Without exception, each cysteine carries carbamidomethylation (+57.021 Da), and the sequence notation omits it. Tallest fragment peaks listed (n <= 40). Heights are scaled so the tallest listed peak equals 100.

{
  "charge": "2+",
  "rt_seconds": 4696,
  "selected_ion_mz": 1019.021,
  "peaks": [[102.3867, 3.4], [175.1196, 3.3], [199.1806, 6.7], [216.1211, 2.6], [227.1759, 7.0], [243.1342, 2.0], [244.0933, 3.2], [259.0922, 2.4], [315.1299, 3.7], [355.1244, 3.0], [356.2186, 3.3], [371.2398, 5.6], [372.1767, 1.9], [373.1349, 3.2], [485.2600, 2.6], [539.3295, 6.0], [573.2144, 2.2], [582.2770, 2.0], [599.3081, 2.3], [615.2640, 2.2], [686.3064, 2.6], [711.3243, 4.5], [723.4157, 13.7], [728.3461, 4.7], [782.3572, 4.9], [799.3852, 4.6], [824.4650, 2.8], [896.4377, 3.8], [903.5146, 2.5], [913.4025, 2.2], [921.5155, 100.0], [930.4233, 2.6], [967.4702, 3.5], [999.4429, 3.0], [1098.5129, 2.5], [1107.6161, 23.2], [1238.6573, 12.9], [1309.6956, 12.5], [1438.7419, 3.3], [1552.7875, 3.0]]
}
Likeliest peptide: LLEENEAMSVPTPSPAPVR (confidence 99%)
PTMs: none | Elemental formula: C88H145N23O30S | Monoisotopic mass: 2036.0248 Da | Matched intensity: 93% | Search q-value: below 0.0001 | Source protein: BAR/IMD domain-containing adapter protein 2-like 1 (Baiap2l1, Q9DBJ3) | Taxon: Mus musculus | Neutral mass: 2036.027 Da | Residues the ladder does not order: S9-V10, P13-S14, P15-A16, P17-V18
Assigned peaks: {"175.12": "y1", "199.18": "a2", "227.18": "b2", "243.13": "LE internal", "244.09": "EN internal", "259.09": "EE internal", "315.13": "NEA internal", "355.12": "EEN-18 internal", "356.22": "b3", "371.24": "y3", "372.18": "LEE internal", "373.13": "EEN internal", "485.26": "b4", "539.33": "y5", "582.28": "b5-17", "599.31": "b5", "711.32": "b6-17", "723.42": "y7", "728.35": "b6", "782.36": "b7-17", "799.39": "b7", "824.47": "y8", "903.51": "y9-18", "913.40": "b8-17", "921.52": "y9", "930.42": "b8", "999.44": "b9-18", "1098.51": "b10-18", "1107.62": "y11", "1238.66": "y12", "1309.70": "y13", "1438.74": "y14", "1552.79": "y15"}

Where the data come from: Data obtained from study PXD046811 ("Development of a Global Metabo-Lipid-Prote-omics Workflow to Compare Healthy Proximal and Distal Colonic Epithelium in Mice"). Sample source (organism): Mus musculus. Sample conditions: genotype: wild type; health: healthy. Proteins were proteolysed with trypsin. Measured on Q Exactive HF-X (HCD).